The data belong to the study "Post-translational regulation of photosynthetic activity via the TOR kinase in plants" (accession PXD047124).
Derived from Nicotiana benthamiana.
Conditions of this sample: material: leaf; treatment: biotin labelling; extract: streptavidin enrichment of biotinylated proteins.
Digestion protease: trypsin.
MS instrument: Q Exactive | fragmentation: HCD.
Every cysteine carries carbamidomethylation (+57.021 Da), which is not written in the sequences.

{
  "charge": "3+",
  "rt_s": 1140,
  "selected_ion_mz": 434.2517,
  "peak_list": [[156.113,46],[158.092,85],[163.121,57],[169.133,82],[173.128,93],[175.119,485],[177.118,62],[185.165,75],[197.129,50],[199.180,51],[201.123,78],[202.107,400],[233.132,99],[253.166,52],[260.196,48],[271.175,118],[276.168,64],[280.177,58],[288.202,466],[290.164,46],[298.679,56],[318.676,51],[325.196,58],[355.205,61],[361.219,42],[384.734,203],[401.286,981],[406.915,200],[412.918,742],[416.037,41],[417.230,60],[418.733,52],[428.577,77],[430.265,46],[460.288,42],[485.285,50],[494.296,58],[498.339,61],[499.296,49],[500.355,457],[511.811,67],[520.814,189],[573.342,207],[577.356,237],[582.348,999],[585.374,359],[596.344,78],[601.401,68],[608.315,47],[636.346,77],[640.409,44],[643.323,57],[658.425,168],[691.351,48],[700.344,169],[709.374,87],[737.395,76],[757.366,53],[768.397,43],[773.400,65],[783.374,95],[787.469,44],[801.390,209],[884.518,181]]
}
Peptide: M[Oxidation]LRPEGTVIIR - 99%
Formula: C56H101N17O16S
Theoretical neutral mass: 1299.7333 Da
Explained intensity: 58%
Bond coverage: 10 of 10
Neutral mass: 1299.733 Da
Explained peaks:
175.119  y_1
288.202  y_2
401.286  y_3
500.355  y_4
601.401  y_5
658.425  y_6
787.469  y_7
884.518  y_8
520.814  y_9^2
577.356  y_10^2
417.230  b_3
643.323  b_5
700.344  b_6
801.390  b_7
158.092  y_1-17
271.175  y_2-17
640.409  y_6-18
511.811  y_9-18^2
197.129  b_2-64
636.346  b_6-64
737.395  b_7-64
783.374  b_7-18
233.132  a_2
773.400  a_7
412.918  parent-64^3
428.577  parent-17^3
173.128  TV-28 internal
201.123  TV internal